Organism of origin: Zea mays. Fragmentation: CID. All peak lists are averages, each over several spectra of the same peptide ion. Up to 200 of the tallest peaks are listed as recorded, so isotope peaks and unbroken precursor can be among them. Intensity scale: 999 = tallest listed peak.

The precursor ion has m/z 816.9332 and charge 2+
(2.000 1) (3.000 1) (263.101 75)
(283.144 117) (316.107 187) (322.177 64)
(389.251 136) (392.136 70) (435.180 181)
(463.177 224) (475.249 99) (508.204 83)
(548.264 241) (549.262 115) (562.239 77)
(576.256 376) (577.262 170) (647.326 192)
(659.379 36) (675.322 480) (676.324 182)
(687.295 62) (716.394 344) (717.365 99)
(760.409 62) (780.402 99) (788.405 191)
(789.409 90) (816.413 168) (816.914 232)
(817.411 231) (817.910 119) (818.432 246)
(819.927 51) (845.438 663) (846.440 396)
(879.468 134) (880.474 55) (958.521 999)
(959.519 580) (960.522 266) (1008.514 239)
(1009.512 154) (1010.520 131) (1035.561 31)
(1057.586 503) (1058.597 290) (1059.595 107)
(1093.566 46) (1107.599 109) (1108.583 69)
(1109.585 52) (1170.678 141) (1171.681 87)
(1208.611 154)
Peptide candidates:
#1 AEDFLVLENNVTLR | 0.99
Mods: none
Molecular formula: C72H117N19O24
Theoretical neutral mass: 1631.8519 Da
Bonds covered: 7 of 13
What each peak is: 263.10 = DF internal, 316.11 = b3, 389.25 = y3, 392.14 = EDF internal, 435.18 = a4, 463.18 = b4, 475.25 = DFLV internal, 548.26 = a5, 549.26 = a5 13C, 576.26 = b5, 577.26 = b5 13C, 647.33 = a6, 659.38 = y11++, 675.32 = b6, 676.32 = b6 13C, 716.39 = y6, 760.41 = a7, 788.41 = b7, 789.41 = b7 13C, 816.91 = precursor++, 817.41 = precursor++ 13C, 817.91 = precursor++ 13C2, 845.44 = y7, 846.44 = y7 13C, 958.52 = y8, 959.52 = y8 13C, 960.52 = y8 13C2, 1057.59 = y9, 1058.60 = y9 13C, 1059.60 = y9 13C2, 1170.68 = y10, 1171.68 = y10 13C